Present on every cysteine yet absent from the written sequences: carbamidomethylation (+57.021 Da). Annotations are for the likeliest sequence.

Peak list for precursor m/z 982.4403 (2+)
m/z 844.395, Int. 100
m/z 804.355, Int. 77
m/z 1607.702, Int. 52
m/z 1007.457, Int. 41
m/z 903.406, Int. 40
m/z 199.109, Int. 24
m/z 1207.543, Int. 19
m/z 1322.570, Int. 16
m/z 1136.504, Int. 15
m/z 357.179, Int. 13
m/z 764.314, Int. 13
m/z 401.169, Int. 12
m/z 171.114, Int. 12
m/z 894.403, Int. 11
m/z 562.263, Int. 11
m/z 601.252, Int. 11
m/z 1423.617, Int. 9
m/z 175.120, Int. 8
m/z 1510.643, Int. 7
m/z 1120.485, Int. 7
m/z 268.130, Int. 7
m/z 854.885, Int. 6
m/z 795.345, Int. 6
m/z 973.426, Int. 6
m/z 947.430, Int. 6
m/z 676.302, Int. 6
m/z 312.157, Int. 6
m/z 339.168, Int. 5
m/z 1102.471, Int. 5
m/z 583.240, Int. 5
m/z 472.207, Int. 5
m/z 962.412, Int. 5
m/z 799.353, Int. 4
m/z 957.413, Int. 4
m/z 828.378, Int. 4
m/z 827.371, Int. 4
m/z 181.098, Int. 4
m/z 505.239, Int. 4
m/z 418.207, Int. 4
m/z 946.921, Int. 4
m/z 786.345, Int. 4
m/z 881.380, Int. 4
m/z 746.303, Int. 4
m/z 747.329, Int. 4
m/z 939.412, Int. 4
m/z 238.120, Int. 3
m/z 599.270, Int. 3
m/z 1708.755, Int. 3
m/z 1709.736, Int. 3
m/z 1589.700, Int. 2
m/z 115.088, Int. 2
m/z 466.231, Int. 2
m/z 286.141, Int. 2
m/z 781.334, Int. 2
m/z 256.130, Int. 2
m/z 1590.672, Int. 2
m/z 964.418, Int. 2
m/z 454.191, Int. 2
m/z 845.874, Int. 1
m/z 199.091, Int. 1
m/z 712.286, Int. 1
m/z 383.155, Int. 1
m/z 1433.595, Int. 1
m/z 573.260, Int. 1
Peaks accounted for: y1 = 175.120 | y4 = 418.207 | y5 = 505.239 | y6 = 562.263 | y7 = 676.302 | y9 = 844.395 | y10 = 1007.457 | y11 = 1136.504 | y12 = 1207.543 | y13 = 1322.570 | y14 = 1423.617 | y15 = 1510.643 | y16 = 1607.702 | y16++ = 804.355 | y17 = 1708.755 | y17++ = 854.885 | y18++ = 903.406 | y19++ = 946.921 | b3 = 256.130 | b4 = 357.179 | b9 = 828.378 | b10 = 957.413 | b11 = 1120.485 | y9-NH3 = 827.371 | y16-H2O = 1589.700 | y16-NH3 = 1590.672 | y16-H2O++ = 795.345 | y17-H2O++ = 845.874 | y18-H2O++ = 894.403 | b3-H2O = 238.120 | b4-H2O = 339.168 | b10-H2O = 939.412 | b11-H2O = 1102.471 | int(PT-CO) = 171.114 | int(PT-H2O) = 181.098 | int(PT) = 199.109 | int(SPT-H2O) = 268.130 | int(SPT) = 286.141 | int(PSTD) = 401.169 | int(PSTDA) = 472.207 | int(PTPSTD) = 599.270 | int(PSTDAE) = 601.252 | y19++ iso1 = 947.430
Proposed peptides:
1. ASPTPSTDAEYPANGSGADR | 99%
Formula: C80H122N24O34 | Error: +5.4 ppm | Species: Homo sapiens | Order taken from the database: P12-A13, G17-D19

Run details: The sample material stems from Homo sapiens. MS/MS fragmentation: HCD.